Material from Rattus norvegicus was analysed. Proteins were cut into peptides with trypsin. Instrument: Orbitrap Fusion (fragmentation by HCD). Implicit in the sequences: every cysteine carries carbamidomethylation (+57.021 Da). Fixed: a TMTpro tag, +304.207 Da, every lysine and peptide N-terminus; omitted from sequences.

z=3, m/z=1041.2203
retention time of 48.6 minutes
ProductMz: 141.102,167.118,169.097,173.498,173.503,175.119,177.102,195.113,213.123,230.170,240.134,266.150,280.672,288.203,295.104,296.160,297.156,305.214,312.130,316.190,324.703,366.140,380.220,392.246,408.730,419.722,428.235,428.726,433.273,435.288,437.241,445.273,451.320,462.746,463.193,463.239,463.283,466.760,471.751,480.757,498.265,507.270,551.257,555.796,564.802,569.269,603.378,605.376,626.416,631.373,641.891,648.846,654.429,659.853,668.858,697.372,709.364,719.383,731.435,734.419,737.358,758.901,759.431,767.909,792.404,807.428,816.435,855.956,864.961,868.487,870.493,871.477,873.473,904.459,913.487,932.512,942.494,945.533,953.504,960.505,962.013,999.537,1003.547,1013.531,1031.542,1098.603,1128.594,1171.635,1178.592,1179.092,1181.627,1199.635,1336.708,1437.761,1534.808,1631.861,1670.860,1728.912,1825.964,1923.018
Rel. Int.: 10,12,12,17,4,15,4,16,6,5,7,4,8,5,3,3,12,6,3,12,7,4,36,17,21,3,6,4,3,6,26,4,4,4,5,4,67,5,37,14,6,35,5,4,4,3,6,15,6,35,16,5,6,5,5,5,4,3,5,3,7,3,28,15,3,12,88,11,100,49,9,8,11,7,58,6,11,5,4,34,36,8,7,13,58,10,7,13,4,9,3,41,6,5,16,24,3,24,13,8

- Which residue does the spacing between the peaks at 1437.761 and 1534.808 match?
  Observed difference: 97.047. Matching residue: proline (P). Residue mass: 97.053.

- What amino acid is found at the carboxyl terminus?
  R = arginine.

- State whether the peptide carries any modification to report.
  No, none to report.

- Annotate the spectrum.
  y1 +R = 175.119 | y2 +L = 288.203 | y5 +GFL = 605.376 | y6 +E = 734.419 | y7 +H = 871.477 | y8 +Q = 999.537 | y9 +V = 1098.603 | y11 +HT = 1336.708 | y11²⁺ = 668.858 | y12 +T = 1437.761 | y12²⁺ = 719.383 | y13 +P = 1534.808 | y13²⁺ = 767.909 | y14 +P = 1631.861 | y14²⁺ = 816.435 | y15 +P = 1728.912 | y15²⁺ = 864.961 | y16 +P = 1825.964 | y16²⁺ = 913.487 | b1 +S = 392.246 | b2 +A = 463.283 | b4 +PA = 631.373 | b5 +Q = 759.431 | b7 +GG = 873.473 | b8 +S = 960.505 | b9 +A = 1031.542 | b10 +P = 1128.594 | b11 +A = 1199.635 | b18 = 1923.018 | b18²⁺ = 962.013 | y11-H2O²⁺ = 659.853 | y13-H2O²⁺ = 758.901 | y14-H2O²⁺ = 807.428 | y15-H2O²⁺ = 855.956 | b2-H2O = 445.273 | b8-H2O = 942.494 | b9-H2O = 1013.531 | b11-H2O = 1181.627 | a2 = 435.288 | a4 = 603.378 | a5 = 731.435 | a8 = 932.512 | a9 = 1003.547 | a11 = 1171.635 | AP-CO internal = 141.102 | PP-CO internal = 167.118 | AP internal = 169.097 | PP internal = 195.113 | APA internal = 240.134 | PAP internal = 266.150 | PPT internal = 296.160 | PAQ internal = 297.156 | intact tag = 305.214

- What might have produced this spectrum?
  SAPAQGGSAPAPPPPPTHTVQHEGFLLR
Confidence: 0.99

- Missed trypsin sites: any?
  No, none.

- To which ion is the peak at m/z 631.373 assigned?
  m/z 631.373 represents b4, namely the first 4 residues (SAPA), charge 1+.

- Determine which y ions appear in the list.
  y1, y2, y5, y6, y7, y8, y9, y11, y12, y13, y14, y15 and y16.

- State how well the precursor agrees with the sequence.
  From the calculated m/z, 1041.2216, an error of -1.2 ppm follows.